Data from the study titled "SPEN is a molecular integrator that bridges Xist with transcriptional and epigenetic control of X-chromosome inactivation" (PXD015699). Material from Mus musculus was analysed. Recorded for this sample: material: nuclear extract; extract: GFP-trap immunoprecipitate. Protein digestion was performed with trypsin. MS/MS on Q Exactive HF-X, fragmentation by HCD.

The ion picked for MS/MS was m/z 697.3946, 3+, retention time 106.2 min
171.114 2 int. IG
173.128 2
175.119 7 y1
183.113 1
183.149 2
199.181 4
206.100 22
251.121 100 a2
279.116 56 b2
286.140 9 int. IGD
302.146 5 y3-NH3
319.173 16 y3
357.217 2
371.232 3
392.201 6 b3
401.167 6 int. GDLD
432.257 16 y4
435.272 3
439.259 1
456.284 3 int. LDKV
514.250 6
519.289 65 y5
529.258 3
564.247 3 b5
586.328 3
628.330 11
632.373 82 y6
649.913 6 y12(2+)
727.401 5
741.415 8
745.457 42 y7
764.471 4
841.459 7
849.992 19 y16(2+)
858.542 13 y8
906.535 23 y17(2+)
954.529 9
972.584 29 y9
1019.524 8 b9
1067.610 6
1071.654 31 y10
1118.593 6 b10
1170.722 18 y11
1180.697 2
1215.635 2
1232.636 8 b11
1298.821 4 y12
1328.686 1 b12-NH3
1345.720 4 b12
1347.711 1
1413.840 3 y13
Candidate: MFIGDLDKVVNLLLSLSGR, confident, 99%
Mods: none
Formula: C94H160N24O27S
Monoisotopic mass: 2089.1605 Da
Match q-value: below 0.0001
Measured neutral mass: 2089.162 Da
Order not fixed by the main ion series: M1-F2, G4-D5, S17-G18